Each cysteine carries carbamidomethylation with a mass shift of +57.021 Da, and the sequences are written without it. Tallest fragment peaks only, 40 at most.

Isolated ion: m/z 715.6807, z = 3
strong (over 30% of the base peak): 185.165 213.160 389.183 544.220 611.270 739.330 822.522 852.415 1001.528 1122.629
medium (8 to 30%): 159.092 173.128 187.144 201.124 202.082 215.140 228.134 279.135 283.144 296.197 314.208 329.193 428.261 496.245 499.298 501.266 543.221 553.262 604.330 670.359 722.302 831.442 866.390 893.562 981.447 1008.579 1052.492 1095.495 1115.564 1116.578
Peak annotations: 496.245: y4, 611.270: y5, 739.330: y6, 852.415: y7, 981.447: y8, 1095.495: y9, 213.160: b2, 314.208: b3, 722.302: y6-NH3, 296.197: b3-H2O, 185.165: a2, 187.144: int. IT-CO, 215.140: int. IT
Peptide: VITLFTCSQNELQDSM[+31.9898]VK
ID confidence: 40%
Measured neutral mass: 2144.020 Da

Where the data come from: Origin (species): Saccharomyces cerevisiae. Recorded for this sample: treatment: anti-FLAG pull-down (bait Xrn1-FLAG); extract: SDS-PAGE in-gel tryptic digest. The protease used was trypsin. Data were collected with HCD fragmentation on Q Exactive.